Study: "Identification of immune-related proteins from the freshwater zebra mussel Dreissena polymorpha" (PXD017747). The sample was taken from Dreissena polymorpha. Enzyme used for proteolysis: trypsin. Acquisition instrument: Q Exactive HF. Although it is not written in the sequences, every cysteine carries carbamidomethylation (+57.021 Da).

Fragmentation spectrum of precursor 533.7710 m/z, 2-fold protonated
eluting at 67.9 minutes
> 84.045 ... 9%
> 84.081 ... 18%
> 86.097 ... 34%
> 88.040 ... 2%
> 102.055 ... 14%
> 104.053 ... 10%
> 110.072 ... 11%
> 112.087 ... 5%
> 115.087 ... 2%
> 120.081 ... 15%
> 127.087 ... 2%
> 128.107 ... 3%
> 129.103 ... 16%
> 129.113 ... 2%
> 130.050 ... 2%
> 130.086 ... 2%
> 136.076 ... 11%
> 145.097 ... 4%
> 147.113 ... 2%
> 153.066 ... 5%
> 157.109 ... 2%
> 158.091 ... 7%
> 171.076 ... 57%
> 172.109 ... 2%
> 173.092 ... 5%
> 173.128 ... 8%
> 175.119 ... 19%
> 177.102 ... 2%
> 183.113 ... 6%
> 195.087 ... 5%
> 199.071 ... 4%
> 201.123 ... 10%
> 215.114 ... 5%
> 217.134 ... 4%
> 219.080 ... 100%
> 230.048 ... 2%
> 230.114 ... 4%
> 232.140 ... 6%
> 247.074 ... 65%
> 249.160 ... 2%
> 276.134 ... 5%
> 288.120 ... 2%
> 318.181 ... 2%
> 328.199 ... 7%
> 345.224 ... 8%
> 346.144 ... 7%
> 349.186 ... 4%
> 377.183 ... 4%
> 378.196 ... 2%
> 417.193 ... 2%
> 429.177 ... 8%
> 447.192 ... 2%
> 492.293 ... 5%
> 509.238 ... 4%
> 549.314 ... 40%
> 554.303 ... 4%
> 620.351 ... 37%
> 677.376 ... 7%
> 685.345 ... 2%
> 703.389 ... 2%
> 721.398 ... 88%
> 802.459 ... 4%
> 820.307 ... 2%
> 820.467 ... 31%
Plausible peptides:
- DMVTAGFLGR 99%
Monoisotopic mass: 1065.5277 Da | Mass error: -0.3 ppm | Intensity explained: 73% | Cleavages seen: 8 of 9 | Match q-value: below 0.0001
Fragment ions:
y1: 175.12
y2: 232.14
y3: 345.22
y4: 492.29
y5: 549.31
y6: 620.35
y7: 721.40
y8: 820.47
b2: 247.07
b3: 346.14
b4: 447.19
y1-H2O: 157.11
y1-NH3: 158.09
y2-NH3: 215.11
y3-NH3: 328.20
y7-H2O: 703.39
y8-H2O: 802.46
b4-H2O: 429.18
a1: 88.04
a2: 219.08
TA-CO internal: 145.10
TA internal: 173.09
VT-CO internal: 173.13
VT-H2O internal: 183.11
VT internal: 201.12
TAG internal: 230.11
AGF internal: 276.13
GFL internal: 318.18
TAGF internal: 377.18
Imm-L/I: 86.10
Imm-M: 104.05
Imm-R-NH3: 112.09
Imm-F: 120.08
Imm-R: 129.11